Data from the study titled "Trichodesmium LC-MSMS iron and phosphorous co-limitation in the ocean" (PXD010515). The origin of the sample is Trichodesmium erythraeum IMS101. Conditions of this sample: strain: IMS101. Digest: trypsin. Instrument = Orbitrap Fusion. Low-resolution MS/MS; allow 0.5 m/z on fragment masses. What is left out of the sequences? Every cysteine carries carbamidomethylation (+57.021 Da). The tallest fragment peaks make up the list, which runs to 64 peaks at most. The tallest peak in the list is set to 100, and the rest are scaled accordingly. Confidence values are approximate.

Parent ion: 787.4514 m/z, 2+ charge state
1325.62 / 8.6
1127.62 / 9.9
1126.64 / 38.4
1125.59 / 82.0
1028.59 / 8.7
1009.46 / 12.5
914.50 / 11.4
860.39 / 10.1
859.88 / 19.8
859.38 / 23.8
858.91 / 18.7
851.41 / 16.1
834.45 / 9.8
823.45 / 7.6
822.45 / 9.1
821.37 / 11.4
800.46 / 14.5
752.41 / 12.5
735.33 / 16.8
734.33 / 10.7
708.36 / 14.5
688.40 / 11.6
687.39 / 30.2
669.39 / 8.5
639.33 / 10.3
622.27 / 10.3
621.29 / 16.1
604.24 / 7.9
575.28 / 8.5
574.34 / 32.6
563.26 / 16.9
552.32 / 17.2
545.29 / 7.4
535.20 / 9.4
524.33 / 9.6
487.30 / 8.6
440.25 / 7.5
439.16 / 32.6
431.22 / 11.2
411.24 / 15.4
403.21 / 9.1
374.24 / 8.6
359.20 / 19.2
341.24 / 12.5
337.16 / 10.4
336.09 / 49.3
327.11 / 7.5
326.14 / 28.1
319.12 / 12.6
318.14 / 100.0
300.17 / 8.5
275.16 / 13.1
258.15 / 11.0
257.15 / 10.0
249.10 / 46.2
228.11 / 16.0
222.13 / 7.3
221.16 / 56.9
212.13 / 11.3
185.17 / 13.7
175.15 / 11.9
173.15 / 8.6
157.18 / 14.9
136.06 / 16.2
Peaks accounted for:
b3-18	318.14
y10	1125.59
a2	221.16
b3	336.09
b2	249.10
y10 isotope	1126.64
y5	574.34
y6	687.39
a8	859.38
y10^2	563.26
y7	800.46
y2	275.16
y6 isotope	688.40
y8	914.50
b4-18	431.22
y2-17	258.15
y2-18	257.15
y9	1028.59
y12	1325.62
y3	374.24
y4	487.30
y5 isotope	575.28
y6-18	669.39
Assignment: TFSIPNNILSLVQK 0.99
Calculated monoisotopic mass: 1572.8875 Da
Explained intensity: 53%
Species: Trichodesmium erythraeum